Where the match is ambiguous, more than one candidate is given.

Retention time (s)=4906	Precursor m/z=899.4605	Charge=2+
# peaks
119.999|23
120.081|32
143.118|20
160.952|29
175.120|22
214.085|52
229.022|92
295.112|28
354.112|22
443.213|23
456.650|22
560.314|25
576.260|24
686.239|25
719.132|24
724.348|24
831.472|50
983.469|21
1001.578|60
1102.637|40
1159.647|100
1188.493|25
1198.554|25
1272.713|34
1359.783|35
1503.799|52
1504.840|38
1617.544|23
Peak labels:
- y(1) +R, 175.12
- y(5), 560.31
- y(8) +GTL, 831.47
- y(10) +GL, 1001.58
- y(11) +T, 1102.64
- y(12) +G, 1159.65
- y(13) +L, 1272.71
- y(14) +S, 1359.78
- y(16) +GS, 1503.80
- b(2) +FM(+15.99), 295.11
- imm F, 120.08
Assignment: FM(+15.99)GSSLGTGLGTLGNTIR
Estimated confidence: 0.99
Other candidates: none found
PTMs: oxidation on M2
Chemical formula: C76H128N22O26S
Precursor error: -1.5 ppm
Explained intensity: 48%
Bond coverage: 9 of 17
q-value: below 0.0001
Protein: Protein piccolo (PCLO, Q9Y6V0)
Residues: 4255-4272
Order not fixed by the main ion series: F1-M2, G3-S4, G9-L10, G11-L13, G14-I17

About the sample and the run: Taxon: Homo sapiens. Sample details: material: frontal cortex; clinical group: Alzheimer's disease. Digestion was done with trypsin. These are HCD spectra acquired on Orbitrap Eclipse.